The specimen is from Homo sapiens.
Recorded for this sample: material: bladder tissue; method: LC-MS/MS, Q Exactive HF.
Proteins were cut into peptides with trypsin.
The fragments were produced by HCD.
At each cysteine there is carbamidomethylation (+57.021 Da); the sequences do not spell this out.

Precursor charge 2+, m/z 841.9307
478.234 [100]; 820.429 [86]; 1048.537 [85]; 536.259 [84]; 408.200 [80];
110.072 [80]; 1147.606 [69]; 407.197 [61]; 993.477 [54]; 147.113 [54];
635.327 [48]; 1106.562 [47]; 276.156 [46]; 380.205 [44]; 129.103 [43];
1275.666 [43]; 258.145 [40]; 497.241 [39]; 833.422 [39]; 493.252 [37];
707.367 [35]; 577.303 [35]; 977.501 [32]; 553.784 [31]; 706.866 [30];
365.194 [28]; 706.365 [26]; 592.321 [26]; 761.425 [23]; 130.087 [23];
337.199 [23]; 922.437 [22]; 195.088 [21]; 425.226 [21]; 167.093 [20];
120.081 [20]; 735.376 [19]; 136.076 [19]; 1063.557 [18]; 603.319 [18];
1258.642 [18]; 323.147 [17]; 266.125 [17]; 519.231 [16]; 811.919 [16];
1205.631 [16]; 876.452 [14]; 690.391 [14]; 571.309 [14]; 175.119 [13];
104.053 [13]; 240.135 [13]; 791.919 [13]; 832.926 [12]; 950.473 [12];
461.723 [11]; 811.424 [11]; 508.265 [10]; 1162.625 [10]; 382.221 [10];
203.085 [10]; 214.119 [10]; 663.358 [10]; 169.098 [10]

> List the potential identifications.
[Carbamyl]-GLGHQVATDALVAMEK [99%]

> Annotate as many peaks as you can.
y1 147.113
y2 276.156
y3 407.197
y4 478.234
y5 577.303
y6 690.391
y7 761.425
y8 876.452
y9 977.501
y10 1048.537
y11 1147.606
y12 1275.666
y13 2+ 706.866
y14 2+ 735.376
y15 2+ 791.919
b2 214.119
b4 408.200
b5 536.259
b6 635.327
b7 706.365
b9 922.437
b9 2+ 461.723
b10 993.477
b10 2+ 497.241
b11 1106.562
b11 2+ 553.784
b12 1205.631
b12 2+ 603.319
y1-H2O 129.103
y1-NH3 130.087
y2-H2O 258.145
b5-NH3 519.231
a4 380.205
a5 508.265
precursor-H2O 2+ 832.926
precursor-NH3 2+ 833.422
int GH-CO 167.093
int GH 195.088
int AM 203.085
int HQ 266.125
int GHQ 323.147
int HQV 365.194
immonium M 104.053
immonium H 110.072
y13 2+ isotope 707.367